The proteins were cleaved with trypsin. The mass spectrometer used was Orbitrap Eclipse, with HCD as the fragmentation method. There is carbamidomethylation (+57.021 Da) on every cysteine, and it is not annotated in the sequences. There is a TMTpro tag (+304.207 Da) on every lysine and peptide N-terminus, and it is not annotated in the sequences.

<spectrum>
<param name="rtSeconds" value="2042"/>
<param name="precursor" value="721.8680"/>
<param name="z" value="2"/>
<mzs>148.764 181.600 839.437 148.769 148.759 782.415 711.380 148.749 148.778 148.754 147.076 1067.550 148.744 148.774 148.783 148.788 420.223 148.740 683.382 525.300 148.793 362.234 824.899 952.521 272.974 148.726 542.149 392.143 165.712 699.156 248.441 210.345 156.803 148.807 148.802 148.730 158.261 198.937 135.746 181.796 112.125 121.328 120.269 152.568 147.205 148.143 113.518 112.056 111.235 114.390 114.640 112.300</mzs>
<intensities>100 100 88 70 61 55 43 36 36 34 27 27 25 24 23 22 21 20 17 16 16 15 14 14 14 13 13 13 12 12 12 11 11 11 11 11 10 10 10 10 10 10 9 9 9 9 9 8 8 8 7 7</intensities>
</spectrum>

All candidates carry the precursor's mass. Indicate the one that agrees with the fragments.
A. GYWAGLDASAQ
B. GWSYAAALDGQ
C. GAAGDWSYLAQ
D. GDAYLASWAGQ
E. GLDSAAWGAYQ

A, GYWAGLDASAQ. Matched b and y ions by option: 8 for A, 2 for B, 2 for C, 2 for D and 2 for E.

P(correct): 0.99
Peak labels:
* 147.076 = y(1)
* 362.234 = b(1)
* 525.300 = b(2)
* 683.382 = a(3)
* 711.380 = b(3)
* 782.415 = b(4)
* 839.437 = b(5)
* 952.521 = b(6)
* 1067.550 = b(7)